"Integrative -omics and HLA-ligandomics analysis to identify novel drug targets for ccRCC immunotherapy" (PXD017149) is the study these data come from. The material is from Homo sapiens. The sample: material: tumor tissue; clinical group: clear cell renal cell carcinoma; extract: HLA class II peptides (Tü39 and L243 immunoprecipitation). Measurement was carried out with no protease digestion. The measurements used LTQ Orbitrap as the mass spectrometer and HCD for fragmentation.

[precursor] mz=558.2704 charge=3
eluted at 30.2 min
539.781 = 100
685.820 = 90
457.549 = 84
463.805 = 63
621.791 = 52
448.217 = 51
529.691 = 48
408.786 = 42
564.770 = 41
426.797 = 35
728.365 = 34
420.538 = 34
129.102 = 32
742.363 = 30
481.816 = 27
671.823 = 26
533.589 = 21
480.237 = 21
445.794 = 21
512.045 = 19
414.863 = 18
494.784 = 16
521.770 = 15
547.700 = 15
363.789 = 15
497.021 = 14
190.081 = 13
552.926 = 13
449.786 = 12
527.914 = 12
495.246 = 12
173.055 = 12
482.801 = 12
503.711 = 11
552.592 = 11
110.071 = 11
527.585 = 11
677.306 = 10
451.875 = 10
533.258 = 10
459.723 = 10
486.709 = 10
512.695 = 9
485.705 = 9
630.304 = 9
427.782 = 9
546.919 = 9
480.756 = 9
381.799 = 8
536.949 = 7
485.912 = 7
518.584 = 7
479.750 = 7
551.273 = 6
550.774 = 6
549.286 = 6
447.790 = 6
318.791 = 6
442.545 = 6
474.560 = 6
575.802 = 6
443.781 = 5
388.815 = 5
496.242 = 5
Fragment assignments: 190.081 = y2 +NG; 496.242 = b8++; 564.770 = b9++ +H; 621.791 = b10++ +N; 685.820 = b11++ +Q; 742.363 = b12++ +L; 173.055 = y2-NH3; 677.306 = b11-NH3++; 552.592 = p-NH3+++; 110.071 = Imm-H; 552.926 = p-NH3+++ 13C
What it could be:
* RPSAYMREHNQLNG (0.90)
Molecular formula: C69H109N25O22S
Calculated monoisotopic mass: 1671.7900 Da
Error: -0.4 ppm
Explained intensity: 22%
Backbone bonds with an ion: 5 of 13
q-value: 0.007
Taxon: Homo sapiens
Precursor neutral mass: 1671.789 Da